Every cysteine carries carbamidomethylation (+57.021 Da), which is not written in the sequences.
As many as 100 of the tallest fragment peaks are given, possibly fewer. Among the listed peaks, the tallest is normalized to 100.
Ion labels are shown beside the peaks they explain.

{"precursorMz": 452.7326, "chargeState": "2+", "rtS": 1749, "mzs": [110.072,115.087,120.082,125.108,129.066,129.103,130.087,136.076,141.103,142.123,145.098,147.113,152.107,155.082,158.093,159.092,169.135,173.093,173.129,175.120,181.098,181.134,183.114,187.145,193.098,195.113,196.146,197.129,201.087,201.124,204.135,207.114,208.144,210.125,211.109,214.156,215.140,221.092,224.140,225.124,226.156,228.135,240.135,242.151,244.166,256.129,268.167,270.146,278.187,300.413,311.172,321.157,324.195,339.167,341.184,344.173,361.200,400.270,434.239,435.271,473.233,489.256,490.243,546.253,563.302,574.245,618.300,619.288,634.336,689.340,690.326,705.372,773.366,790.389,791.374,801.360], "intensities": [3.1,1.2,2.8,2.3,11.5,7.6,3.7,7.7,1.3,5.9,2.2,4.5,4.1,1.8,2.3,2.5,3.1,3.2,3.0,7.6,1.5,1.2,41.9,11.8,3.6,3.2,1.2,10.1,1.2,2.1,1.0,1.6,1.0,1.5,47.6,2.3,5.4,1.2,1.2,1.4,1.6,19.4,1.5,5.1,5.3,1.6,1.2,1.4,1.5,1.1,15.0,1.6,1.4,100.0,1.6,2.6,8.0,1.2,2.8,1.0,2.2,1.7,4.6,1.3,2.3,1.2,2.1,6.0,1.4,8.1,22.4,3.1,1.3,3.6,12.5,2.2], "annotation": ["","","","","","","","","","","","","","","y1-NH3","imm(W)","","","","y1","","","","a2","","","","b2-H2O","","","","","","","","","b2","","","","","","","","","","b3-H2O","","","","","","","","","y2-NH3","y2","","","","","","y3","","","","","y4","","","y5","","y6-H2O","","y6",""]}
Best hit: LTAEQ(+0.98)WR
Certainty: 99%
Mods: deamidation on Q5
Theoretical neutral mass: 903.4450 Da
Explained intensity: 21%
Cleavages seen: 6 of 6
Residues the ladder does not order: none

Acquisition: Biological source: Homo sapiens. Digestion enzyme: trypsin. The spectra come from Q Exactive, and fragmentation was by HCD.